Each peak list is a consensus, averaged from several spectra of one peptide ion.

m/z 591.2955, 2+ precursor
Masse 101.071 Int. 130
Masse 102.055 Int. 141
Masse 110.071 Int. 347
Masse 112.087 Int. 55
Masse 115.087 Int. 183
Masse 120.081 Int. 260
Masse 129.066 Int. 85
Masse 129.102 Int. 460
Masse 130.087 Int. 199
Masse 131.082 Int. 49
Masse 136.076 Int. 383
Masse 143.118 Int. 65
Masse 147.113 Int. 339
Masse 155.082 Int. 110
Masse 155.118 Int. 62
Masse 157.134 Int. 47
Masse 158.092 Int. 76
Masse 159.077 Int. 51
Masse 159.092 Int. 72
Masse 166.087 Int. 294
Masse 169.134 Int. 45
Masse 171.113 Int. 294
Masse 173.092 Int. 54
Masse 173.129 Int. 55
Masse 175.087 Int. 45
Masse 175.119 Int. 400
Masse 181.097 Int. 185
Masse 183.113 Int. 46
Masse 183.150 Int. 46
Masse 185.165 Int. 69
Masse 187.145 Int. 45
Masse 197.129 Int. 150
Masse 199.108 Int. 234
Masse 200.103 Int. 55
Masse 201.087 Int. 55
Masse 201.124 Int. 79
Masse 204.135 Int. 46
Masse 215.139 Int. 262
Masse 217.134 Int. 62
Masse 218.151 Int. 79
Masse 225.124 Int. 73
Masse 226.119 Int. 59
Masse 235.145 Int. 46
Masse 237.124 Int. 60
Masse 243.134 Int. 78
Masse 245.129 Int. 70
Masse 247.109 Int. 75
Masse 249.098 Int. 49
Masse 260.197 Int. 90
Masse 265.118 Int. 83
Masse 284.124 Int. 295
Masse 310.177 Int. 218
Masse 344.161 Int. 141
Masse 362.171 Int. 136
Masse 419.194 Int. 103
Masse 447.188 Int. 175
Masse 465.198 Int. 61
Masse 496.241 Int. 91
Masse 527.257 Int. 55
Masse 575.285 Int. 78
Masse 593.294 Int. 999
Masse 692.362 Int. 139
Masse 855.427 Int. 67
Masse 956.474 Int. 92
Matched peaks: y1+ +K = 147.113, y2+ +Y = 310.177, y4+ +GE = 496.241, y5+ +P = 593.294, y6+ +V = 692.362, y7+ +Y = 855.427, y8+ +T = 956.474, b2+ +GA = 129.066, b3+ +P = 226.119, y1-H2O+ = 129.102, y1-NH3+ = 130.087, y5-H2O+ = 575.285, a2+ = 101.071, int PGE = 284.124, int PTY-H2O = 344.161, int PTY = 362.171, int PGEY = 447.188, immonium E = 102.055, immonium Y = 136.076
Proposed peptide: GAPTYVPGEYK
Match probability: 0.99
PTMs: none | Elemental formula: C55H80N12O17 | Explained intensity: 47% | Bond coverage: 8 of 10 | Protein match: Trigger factor (tig, P0A850) | Location: 88-98 | Species: Escherichia coli | Stretches of unproven order: G1-A2, G8-E9

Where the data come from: The sample is from Escherichia coli. Method used for fragmentation: HCD.